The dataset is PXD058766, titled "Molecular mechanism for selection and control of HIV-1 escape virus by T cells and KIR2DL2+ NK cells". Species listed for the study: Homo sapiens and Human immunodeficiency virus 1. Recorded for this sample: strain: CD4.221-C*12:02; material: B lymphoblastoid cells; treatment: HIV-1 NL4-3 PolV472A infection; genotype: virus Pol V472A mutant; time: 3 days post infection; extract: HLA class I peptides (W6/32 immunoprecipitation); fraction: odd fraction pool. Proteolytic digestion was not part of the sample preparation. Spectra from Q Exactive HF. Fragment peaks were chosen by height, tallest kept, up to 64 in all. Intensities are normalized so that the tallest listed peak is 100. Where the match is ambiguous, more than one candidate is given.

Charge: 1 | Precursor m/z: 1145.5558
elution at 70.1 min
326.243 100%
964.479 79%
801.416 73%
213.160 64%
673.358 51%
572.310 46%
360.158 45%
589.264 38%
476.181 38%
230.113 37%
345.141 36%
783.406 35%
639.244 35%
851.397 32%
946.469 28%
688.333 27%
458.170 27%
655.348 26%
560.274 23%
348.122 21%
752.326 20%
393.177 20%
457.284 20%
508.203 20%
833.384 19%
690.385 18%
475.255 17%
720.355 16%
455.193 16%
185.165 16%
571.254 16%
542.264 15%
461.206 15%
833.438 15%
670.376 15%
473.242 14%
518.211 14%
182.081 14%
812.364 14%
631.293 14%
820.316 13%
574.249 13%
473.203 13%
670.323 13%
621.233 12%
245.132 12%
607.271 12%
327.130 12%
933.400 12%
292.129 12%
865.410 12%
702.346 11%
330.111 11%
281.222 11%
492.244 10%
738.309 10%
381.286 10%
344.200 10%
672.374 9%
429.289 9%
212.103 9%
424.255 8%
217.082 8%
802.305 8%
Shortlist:
1) VIIMDTQYY | 99%
PTMs: none
Chemical formula: C53H80N10O16S
Calculated monoisotopic mass: 1144.5474 Da
Matched intensity: 64%
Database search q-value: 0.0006
Species: Homo sapiens
Assigned peaks: 182.081 y(1)+, 185.165 a(2)+, 212.103 internal TQ-H2O, 213.160 b(2)+, 217.082 internal DT, 230.113 internal TQ, 245.132 internal IM, 292.129 internal QY, 326.243 b(3)+, 330.111 internal MDT-H2O, 345.141 y(2)+, 348.122 internal MDT, 360.158 internal IMD, 393.177 internal TQY, 429.289 a(4)+, 455.193 y(3)-H2O+, 457.284 b(4)+, 461.206 internal IMDT, 473.203 y(3)+, 473.242 internal IIMD, 476.181 internal MDTQ, 508.203 internal DTQY, 572.310 b(5)+, 574.249 y(4)+, 655.348 b(6)-H2O+, 673.358 b(6)+, 783.406 b(7)-H2O+, 801.416 b(7)+, 802.305 y(6)-H2O+, 820.316 y(6)+, 933.400 y(7)+, 946.469 b(8)-H2O+, 964.479 b(8)+